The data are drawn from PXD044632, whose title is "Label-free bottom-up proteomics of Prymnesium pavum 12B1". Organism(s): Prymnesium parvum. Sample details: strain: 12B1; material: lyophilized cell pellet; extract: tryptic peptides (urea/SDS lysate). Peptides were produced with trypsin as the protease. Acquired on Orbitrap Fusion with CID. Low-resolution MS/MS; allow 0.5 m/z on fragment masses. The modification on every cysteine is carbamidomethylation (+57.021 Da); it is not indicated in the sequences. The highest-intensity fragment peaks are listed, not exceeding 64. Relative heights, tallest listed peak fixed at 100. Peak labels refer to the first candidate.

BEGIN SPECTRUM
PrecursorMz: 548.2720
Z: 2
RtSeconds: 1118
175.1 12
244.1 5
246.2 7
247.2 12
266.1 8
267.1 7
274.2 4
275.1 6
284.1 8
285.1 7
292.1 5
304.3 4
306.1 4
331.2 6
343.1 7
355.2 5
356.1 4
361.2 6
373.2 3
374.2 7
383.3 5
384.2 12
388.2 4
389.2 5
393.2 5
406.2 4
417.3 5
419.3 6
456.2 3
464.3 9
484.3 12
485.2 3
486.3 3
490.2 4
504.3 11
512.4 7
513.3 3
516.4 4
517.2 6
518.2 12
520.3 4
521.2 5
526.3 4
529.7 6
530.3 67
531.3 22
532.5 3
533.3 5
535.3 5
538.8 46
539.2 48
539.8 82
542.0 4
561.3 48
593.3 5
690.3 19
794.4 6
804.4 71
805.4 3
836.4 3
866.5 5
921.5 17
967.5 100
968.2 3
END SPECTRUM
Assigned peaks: y1 +R = 175.1, y2 +E = 304.3, y3 +L = 417.3, y4 +S = 504.3, y5 +G = 561.3, y6 +E = 690.3, y7 +N = 804.4, y8 +Y = 967.5, y8 2+ = 484.3, b2 +KY = 292.1, b3 +N = 406.2, b4 +E = 535.3, b8 = 921.5, y4-H2O = 486.3, b2-H2O = 274.2, b2-NH3 = 275.1, b3-H2O = 388.2, b3-NH3 = 389.2, b4-H2O = 517.2, b4-NH3 = 518.2, prec-H2O 2+ = 539.8, y7 iso1 = 805.4
Rank 1: KYNEGSLER (confident, 99%)
Matched intensity: 53%
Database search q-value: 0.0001
Source protein: Sec1-like protein (AB1Y20_000015, A0AB34K790)
Location: 419-427
Species: Prymnesium parvum
Order not fixed by the main ion series: none